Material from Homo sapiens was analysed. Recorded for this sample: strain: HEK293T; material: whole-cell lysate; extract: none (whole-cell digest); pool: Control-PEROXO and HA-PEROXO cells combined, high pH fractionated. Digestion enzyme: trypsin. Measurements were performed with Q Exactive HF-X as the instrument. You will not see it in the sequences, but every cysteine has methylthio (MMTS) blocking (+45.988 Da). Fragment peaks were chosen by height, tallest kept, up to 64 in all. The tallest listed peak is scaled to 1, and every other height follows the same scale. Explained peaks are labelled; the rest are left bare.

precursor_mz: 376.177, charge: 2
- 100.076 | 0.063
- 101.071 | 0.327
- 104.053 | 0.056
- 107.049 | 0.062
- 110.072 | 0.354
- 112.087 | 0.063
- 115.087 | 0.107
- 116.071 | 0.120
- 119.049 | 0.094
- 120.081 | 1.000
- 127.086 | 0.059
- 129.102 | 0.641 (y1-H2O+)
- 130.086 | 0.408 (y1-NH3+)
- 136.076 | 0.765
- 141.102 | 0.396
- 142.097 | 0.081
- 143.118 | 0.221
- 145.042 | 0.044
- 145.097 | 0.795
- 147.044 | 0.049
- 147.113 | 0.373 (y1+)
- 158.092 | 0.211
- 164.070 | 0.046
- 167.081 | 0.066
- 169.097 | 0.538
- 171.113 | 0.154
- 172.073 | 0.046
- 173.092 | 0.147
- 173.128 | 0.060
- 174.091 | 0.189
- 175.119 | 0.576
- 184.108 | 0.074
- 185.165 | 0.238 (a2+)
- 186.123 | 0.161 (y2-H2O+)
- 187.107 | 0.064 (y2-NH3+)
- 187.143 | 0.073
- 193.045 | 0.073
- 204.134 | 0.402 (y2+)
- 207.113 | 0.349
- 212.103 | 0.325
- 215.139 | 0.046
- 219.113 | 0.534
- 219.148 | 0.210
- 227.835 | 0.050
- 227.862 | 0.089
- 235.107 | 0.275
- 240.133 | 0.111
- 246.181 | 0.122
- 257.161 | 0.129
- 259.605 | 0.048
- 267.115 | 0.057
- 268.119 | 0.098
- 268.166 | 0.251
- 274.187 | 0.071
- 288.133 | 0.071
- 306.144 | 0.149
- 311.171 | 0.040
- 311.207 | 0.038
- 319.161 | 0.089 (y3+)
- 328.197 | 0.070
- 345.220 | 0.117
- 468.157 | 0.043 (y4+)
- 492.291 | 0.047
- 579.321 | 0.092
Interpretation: IVACDGK (prob. 0.90)
Molecular formula: C30H54N8O10S2 | Explained intensity: 19% | Bonds covered: 4 of 6 | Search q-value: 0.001 | Organism: Homo sapiens | Observed mass: 750.339 Da